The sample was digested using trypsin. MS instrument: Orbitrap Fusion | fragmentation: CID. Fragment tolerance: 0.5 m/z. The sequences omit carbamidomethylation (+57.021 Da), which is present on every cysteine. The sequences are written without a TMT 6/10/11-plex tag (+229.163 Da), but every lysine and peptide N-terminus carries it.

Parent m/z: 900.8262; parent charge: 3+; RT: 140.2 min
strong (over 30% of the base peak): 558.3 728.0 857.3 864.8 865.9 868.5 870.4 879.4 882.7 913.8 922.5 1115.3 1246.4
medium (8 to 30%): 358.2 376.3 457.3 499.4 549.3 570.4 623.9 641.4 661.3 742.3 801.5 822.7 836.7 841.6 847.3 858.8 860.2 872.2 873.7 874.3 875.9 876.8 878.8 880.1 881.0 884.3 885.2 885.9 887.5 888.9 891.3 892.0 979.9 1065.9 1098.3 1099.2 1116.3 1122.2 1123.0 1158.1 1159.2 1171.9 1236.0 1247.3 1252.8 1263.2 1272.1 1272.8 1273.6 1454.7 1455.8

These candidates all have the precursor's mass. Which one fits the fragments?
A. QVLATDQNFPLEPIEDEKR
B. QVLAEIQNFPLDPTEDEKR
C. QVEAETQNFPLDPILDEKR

Final answer: A, QVLATDQNFPLEPIEDEKR. Totals of matched b and y ions: 21 for A, 10 for B and 8 for C.

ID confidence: confident
Peaks accounted for:
m/z 558.3: y7++
m/z 728.0: y10++
m/z 1115.3: y7
m/z 857.3: b6
m/z 922.5: y13++
m/z 1246.4: b9
m/z 1454.7: y10
m/z 1171.9: y18++
m/z 801.5: y11++
m/z 570.4: b3
m/z 641.4: b4
m/z 1065.9: y16++
m/z 623.9: b9++
m/z 1116.3: y7 13C
m/z 841.6: b13++
m/z 742.3: b5
m/z 1455.8: y10 13C
m/z 661.3: y3
m/z 358.2: b1
m/z 1247.3: b9 13C
m/z 979.9: y14++